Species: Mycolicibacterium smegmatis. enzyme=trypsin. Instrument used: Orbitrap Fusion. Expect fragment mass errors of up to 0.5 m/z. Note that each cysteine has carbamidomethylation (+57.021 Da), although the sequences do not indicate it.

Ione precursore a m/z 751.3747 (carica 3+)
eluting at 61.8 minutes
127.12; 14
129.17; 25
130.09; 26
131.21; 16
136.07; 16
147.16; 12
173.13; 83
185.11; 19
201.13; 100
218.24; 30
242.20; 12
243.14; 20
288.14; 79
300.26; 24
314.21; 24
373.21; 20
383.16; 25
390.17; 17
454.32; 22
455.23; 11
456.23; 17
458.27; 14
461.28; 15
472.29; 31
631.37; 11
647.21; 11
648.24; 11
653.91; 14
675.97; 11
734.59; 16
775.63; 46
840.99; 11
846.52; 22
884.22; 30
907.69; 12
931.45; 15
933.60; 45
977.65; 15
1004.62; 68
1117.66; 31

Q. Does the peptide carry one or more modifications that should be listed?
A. Negative.

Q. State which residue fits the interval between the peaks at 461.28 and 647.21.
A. The observed gap, 185.93, agrees with the residue mass of tryptophan (W), 186.08.

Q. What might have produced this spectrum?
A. TVVWSLVGDRPEHEWAGDAK (0.99)

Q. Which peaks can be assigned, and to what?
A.
129.17 y1-H2O
130.09 y1-NH3
147.16 y1
173.13 a2
201.13 b2
218.24 y2
300.26 b3
373.21 y4-NH3
390.17 y4
458.27 a4
461.28 y5
647.21 y6
734.59 y13(2+)
884.22 y16(2+)

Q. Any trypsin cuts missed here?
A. The peptide contains none.

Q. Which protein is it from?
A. Macrolide-transport ATP-binding protein abc transporter (MSMEG_3768, A0QYS4), residues 83 to 102; number of other genes with the same peptide: 1.

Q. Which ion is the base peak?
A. The ion observed at m/z 201.13 is b2. It represents the first 2 residues (TV), charge 1+.

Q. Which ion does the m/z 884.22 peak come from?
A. m/z: 884.22 | Ion: y16(2+) | Description: the last 16 residues (SLVGDRPEHEWAGDAK), charge 2+